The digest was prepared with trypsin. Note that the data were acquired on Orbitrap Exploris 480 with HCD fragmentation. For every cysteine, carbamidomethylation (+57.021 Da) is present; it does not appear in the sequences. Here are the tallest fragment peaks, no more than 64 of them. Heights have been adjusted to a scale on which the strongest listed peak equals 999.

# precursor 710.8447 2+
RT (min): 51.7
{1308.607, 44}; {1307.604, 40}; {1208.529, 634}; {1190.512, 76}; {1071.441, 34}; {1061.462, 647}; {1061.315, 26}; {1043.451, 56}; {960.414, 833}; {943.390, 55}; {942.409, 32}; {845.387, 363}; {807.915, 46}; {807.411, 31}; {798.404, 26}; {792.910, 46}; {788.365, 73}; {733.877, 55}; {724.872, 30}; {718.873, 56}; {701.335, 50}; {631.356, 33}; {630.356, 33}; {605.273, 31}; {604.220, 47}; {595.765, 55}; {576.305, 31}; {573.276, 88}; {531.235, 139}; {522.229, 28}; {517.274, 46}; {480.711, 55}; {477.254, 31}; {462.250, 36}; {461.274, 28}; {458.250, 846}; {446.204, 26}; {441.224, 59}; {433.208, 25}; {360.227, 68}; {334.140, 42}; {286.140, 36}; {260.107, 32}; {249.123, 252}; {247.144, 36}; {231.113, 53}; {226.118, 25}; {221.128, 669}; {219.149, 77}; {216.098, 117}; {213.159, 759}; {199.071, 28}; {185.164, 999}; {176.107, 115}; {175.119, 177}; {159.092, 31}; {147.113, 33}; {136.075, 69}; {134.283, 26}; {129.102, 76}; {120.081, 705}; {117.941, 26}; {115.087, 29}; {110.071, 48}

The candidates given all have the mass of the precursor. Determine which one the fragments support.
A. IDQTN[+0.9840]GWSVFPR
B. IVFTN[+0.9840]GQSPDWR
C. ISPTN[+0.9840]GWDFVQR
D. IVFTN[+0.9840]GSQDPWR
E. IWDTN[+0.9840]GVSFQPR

Option: D; peptide: IVFTN[+0.9840]GSQDPWR. The b and y ions that match come to 2 for A, 14 for B, 2 for C, 16 for D and 2 for E.

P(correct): 99%
Assignments:
120.08 F immonium
159.09 W immonium
175.12 y1
185.16 a2
213.16 b2
216.10 internal SQ
219.15 internal VF-CO
221.13 internal FT-CO
231.11 internal FT-H2O
247.14 internal VF
249.12 internal FT
360.23 b3
441.22 y3-NH3
458.25 y3
461.27 b4
480.71 y8²⁺
522.23 y9-H2O²⁺
531.24 y9²⁺
573.28 y4
576.31 b5
595.77 y10-H2O²⁺
701.34 y5
788.37 y6
845.39 y7
942.41 y8-H2O
943.39 y8-NH3
960.41 y8
1061.46 y9
1190.51 y10-H2O
1208.53 y10
1307.60 y11
1308.61 y11 M+1